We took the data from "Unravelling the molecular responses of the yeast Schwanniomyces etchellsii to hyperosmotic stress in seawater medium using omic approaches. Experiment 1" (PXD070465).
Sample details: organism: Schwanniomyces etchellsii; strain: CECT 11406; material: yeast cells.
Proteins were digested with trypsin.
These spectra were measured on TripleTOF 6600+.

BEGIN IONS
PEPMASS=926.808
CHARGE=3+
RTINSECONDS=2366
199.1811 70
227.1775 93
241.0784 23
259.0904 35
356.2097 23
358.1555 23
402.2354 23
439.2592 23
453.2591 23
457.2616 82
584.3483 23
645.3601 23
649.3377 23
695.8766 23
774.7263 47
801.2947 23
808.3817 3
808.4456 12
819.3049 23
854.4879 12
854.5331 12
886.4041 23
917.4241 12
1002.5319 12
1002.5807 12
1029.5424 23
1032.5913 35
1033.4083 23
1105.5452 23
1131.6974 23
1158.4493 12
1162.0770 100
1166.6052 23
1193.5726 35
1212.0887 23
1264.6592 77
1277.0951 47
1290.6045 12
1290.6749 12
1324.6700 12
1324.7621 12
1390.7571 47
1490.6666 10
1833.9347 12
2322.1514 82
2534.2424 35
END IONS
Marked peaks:
a2	199.1811
b2	227.1775
b4-H2O	439.2592
b4	457.2616
y11++	645.3601
y12++	695.8766
y21++	1212.0887
y23-NH3++	1324.6700
y12	1390.7571
y16	1833.9347
y20	2322.1514
y22-H2O	2534.2424
Match: LLETPDFEDNTITTGWLDELISKK
Certainty: 0.90
PTMs: none; Molecular formula: C125H196N28O43; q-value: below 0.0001; Neutral mass: 2777.402 Da; Residues the ladder does not order: P5-E8, D9-I12, T14-K24